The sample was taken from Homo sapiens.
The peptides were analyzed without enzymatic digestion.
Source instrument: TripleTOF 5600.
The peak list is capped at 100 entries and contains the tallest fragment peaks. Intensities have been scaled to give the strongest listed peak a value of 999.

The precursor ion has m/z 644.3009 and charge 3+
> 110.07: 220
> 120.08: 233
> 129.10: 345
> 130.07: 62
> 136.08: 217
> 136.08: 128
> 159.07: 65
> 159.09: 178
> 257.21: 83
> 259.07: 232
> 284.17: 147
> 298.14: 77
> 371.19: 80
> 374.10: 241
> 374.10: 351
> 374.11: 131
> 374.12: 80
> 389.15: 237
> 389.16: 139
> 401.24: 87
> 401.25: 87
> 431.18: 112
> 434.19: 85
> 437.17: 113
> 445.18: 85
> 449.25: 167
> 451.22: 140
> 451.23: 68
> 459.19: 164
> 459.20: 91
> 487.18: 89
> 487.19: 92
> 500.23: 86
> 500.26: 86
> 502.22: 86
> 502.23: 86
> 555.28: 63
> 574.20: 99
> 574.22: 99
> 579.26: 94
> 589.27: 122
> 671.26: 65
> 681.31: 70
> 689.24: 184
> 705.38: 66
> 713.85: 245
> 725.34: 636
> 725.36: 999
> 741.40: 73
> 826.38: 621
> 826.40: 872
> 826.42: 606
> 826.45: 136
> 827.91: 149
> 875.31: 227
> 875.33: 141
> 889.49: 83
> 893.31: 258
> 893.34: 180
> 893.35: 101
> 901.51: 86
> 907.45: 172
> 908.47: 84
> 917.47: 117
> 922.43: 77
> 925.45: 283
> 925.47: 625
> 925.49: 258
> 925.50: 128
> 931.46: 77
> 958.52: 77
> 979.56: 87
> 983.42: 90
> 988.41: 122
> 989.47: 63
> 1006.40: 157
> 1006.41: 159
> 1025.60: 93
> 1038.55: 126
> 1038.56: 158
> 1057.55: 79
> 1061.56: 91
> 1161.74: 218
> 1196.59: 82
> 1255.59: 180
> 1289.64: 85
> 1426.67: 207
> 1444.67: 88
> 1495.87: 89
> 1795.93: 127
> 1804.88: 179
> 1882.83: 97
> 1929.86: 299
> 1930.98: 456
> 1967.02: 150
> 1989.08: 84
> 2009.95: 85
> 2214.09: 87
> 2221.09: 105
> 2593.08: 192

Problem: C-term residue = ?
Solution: That is lysine (K).

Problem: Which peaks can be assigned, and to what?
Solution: 284.17: y2; 500.26: y4; 725.36: y6; 826.40: y7; 925.47: y8; 1038.56: y9; 1426.67: y12; 713.85: y12^2; 827.91: y14^2; 893.34: b7; 1006.41: b8; 129.10: y1-18; 907.45: y8-18; 259.07: b2-18; 374.10: b3-18; 487.19: b4-18; 574.22: b5-18; 689.24: b6-18; 875.33: b7-18; 988.41: b8-18; 389.15: internal-SDW; 431.18: internal-DLSD; 502.23: internal-LSDW; 579.26: internal-PQESH; 159.09: immonium W

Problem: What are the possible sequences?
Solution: EM[+15.9949]DLSDWLVTPQESHK, probability 99%